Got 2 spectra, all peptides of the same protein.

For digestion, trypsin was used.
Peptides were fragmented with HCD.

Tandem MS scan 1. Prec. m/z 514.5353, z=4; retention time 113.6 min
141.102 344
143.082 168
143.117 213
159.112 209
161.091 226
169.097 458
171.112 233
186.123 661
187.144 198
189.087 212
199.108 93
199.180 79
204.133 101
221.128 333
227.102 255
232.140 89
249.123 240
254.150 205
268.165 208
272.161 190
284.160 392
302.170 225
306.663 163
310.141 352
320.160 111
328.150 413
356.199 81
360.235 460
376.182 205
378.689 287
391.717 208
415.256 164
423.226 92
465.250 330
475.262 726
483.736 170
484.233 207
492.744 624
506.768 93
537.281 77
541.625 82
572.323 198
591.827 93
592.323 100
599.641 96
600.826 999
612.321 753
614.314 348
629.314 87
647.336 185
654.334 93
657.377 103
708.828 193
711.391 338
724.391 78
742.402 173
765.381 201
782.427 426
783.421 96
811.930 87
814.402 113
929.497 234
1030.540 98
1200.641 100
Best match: STILPETIGLTFAVHN[Deamidated]GRK
Reliability: very strong
Close rivals: -
Peak labels:
360.235: y3
475.262: y4
612.321: y5
306.663: y5^2
711.391: y6
356.199: y6^2
782.427: y7
391.717: y7^2
929.497: y8
465.250: y8^2
1030.540: y9
572.323: y10^2
1200.641: y11
600.826: y11^2
657.377: y12^2
189.087: b2
302.170: b3
415.256: b4
742.402: b7
506.768: y9-H2O^2
591.827: y11-H2O^2
592.323: y11-NH3^2
811.930: y15-H2O^2
284.160: b3-H2O
724.391: b7-H2O
161.091: a2
143.117: int IG-CO
171.112: int IG
199.108: int PE-CO
221.128: int TF-CO
227.102: int PE
249.123: int TF
254.150: int TIG-H2O
272.161: int TIG
310.141: int PET-H2O
320.160: int TFA
328.150: int PET

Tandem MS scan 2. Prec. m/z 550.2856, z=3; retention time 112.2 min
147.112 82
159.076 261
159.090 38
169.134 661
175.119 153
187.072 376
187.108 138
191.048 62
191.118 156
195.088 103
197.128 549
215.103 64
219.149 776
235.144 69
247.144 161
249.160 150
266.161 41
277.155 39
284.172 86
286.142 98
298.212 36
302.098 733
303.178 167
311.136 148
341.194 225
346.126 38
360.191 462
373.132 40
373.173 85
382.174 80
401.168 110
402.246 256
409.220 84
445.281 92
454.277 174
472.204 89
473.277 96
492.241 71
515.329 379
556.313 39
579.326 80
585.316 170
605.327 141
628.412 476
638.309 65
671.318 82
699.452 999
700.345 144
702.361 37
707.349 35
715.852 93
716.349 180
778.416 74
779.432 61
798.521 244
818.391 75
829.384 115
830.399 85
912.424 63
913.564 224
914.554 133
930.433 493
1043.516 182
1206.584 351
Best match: FVPVYITEN[Deamidated]MIGHK
Reliability: very strong
Close rivals: -
Peak labels:
147.112: y1
284.172: y2
341.194: y3
454.277: y4
585.316: y5
700.345: y6
829.384: y7
930.433: y8
1043.516: y9
1206.584: y10
247.144: b2
266.161: y2-H2O
912.424: y8-H2O
219.149: a2
346.126: int TEN[Deamidated]
360.191: int PVY
473.277: int PVYI

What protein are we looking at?
Small ribosomal subunit protein uS19 (rpsS, Q6MJ18, Bdellovibrio bacteriovorus).

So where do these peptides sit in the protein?
STILPETIGLTFAVHNGRK (38-56), FVPVYITENMIGHK (57-70).

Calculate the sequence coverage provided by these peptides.
Residues covered: 33; residues in the protein: 95; coverage: 35%.